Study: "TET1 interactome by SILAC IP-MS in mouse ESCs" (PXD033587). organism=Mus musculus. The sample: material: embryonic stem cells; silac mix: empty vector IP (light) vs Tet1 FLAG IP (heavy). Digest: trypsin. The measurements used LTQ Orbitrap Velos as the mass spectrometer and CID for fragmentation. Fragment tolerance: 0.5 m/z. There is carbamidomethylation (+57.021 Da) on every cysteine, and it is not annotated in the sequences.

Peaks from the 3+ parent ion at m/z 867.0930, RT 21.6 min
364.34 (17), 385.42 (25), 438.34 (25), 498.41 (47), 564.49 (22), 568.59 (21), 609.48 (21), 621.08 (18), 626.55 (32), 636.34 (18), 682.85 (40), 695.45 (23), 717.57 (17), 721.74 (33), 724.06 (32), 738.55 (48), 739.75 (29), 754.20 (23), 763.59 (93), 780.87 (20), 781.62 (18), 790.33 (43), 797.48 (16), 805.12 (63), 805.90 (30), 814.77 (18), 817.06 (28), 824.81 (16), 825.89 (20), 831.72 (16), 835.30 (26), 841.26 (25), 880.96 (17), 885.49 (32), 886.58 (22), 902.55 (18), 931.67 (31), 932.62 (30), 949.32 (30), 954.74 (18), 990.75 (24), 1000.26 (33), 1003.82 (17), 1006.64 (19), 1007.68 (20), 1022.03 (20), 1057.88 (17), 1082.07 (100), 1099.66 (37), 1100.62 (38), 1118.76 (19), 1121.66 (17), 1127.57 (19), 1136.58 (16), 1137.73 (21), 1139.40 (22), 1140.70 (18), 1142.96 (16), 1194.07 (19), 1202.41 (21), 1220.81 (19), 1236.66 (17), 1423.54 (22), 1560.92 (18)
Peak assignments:
385.42 y3 +SLR(+10)
498.41 y4 +L
626.55 y5 +Q
763.59 y6 +H
1006.64 y8 +NE
568.59 y9²⁺ +E
682.85 y11²⁺ +ND
790.33 y13²⁺ +VD
931.67 y15²⁺ +FK(+8)
1000.26 y16²⁺ +H
721.74 y17³⁺ +Y
1139.40 y18²⁺ +D
438.34 b4
738.55 b6 +YH
885.49 b7 +F
797.48 b13²⁺
724.06 b12-H2O²⁺
609.48 y5-NH3 or b10-H2O²⁺
739.75 b6+i
886.58 b7+i
Call: ADK(+8)DYHFK(+8)VDNDENEHQLSLR(+10) [99%]
Mass error: +10.1 ppm
Share of listed intensity explained: 39%